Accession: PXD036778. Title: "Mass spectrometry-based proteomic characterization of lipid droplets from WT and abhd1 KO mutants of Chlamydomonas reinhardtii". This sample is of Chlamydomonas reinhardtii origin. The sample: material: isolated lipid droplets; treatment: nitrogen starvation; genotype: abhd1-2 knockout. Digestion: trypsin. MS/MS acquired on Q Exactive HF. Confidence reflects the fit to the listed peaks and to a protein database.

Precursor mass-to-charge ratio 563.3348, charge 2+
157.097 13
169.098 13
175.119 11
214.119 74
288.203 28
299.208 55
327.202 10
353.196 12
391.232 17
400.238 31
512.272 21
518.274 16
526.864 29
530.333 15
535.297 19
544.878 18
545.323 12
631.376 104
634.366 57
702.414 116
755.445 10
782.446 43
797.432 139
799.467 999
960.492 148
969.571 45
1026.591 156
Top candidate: VGGLPATLELR
Confidence: 99%
Modifications: none
Precursor error: -0.3 ppm
Intensity explained: 79%
Bond coverage: 9 of 10
Protein: Bacterial surface antigen (D15) domain-containing protein (CHLRE_06g308900v5, A0A2K3DRJ6)
Organism: Chlamydomonas reinhardtii
Precursor neutral mass: 1124.655 Da
Assigned peaks:
157.097 13 b(2)
169.098 13 PA internal
175.119 11 y(1)
214.119 74 b(3)
288.203 28 y(2)
299.208 55 a(4)
327.202 10 b(4)
353.196 12 none
391.232 17 y(7)-H2O^2+
400.238 31 y(7)^2+
512.272 21 PATLE internal
518.274 16 none
526.864 29 none
530.333 15 y(4)
535.297 19 none
544.878 18 none
545.323 12 none
631.376 104 y(5)
634.366 57 none
702.414 116 y(6)
755.445 10 none
782.446 43 y(7)-NH3
797.432 139 none
799.467 999 y(7)
960.492 148 none
969.571 45 y(9)
1026.591 156 y(10)